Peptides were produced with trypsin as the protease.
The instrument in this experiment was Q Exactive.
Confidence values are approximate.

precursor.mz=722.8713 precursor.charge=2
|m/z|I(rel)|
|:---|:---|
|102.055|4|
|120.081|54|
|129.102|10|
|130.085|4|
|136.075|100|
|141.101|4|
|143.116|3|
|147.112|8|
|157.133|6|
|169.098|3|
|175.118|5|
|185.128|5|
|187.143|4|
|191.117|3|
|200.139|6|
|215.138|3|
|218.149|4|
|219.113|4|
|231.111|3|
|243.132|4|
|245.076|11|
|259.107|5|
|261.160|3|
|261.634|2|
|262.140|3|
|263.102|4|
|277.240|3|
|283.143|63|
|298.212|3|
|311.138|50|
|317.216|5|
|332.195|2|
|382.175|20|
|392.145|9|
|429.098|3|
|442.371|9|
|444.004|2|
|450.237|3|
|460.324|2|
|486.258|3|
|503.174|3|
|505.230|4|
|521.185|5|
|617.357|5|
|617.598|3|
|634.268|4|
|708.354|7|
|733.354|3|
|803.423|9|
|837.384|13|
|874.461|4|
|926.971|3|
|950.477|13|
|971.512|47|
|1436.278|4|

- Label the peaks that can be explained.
    147.112 y1
  218.149 y2
  317.216 y3
  708.354 y6
  950.477 y8
  311.138 b2
  382.175 b3
  129.102 y1-H2O
  130.085 y1-NH3
  200.139 y2-H2O
  283.143 a2
  157.133 int(AL-CO)
  185.128 int(AL)
  191.117 int(FA-CO)
  215.138 int(LE-CO)
  219.113 int(FA)
  243.132 int(LE)
  245.076 int(DE)
  263.102 int(FD)
  298.212 int(ALL)
  332.195 int(FAL)
  392.145 int(EFD)
  505.230 int(LEFD)
  521.185 int(EFDE)
  102.055 immonium E
  120.081 immonium F
  136.075 immonium Y

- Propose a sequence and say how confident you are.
  1. YFALLEFDEVAK | 99%

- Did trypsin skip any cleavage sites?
  No missed sites.

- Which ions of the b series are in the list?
  b2 and b3.

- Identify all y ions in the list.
  y1, y2, y3, y6 and y8.

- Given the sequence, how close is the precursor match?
  theoretical_mz=722.8716; error=-0.4 ppm.